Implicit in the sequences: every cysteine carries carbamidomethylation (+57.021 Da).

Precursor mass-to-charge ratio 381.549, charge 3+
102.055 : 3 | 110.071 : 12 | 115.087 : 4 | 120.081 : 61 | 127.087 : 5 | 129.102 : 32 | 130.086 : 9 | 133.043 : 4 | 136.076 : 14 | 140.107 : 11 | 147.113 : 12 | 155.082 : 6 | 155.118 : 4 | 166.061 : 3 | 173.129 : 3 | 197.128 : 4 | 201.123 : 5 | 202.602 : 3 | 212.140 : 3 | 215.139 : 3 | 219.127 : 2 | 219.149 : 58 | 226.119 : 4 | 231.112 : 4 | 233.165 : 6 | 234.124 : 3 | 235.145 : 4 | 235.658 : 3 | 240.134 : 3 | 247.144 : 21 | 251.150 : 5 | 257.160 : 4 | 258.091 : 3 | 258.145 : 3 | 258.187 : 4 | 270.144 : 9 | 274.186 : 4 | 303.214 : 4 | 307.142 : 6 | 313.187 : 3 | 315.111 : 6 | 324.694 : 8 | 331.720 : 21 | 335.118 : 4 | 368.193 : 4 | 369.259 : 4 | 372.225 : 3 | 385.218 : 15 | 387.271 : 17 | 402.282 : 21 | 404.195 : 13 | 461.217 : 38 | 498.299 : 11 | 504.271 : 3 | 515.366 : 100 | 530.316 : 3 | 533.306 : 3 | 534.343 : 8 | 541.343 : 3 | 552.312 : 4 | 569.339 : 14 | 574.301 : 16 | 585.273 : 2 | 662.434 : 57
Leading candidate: KQQLAIGPCK (very high)
Modifications: only the fixed ones; Molecular formula: C49H87N15O14S; Calculated mass: 1141.6278 Da; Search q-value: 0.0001; Observed mass: 1141.625 Da
Ions assigned: 120.08 [b(2)-H2O²⁺] | 129.10 [y(1)-H2O] | 130.09 [y(1)-NH3] | 133.04 [C(cam) immonium] | 147.11 [y(1)] | 202.60 [y(3)²⁺] | 231.11 [y(4)²⁺] | 240.13 [b(2)-NH3] | 257.16 [b(2)] | 307.14 [y(2)] | 313.19 [int(QLA)] | 315.11 [int(GPC)] | 368.19 [b(3)-NH3] | 385.22 [b(3)] | 404.20 [y(3)] | 461.22 [y(4)] | 498.30 [b(4)] | 541.34 [a(5)] | 552.31 [b(5)-NH3] | 569.34 [b(5)] | 574.30 [y(5)]

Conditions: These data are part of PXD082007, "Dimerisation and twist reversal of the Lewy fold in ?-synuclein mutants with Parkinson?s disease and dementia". Species of origin: Homo sapiens. Sample conditions: material: brain; extract: sarkosyl-insoluble fraction; method: label-free LC-MS/MS, Q Exactive Plus. The sample was digested using trypsin. Note that fragmentation was by HCD.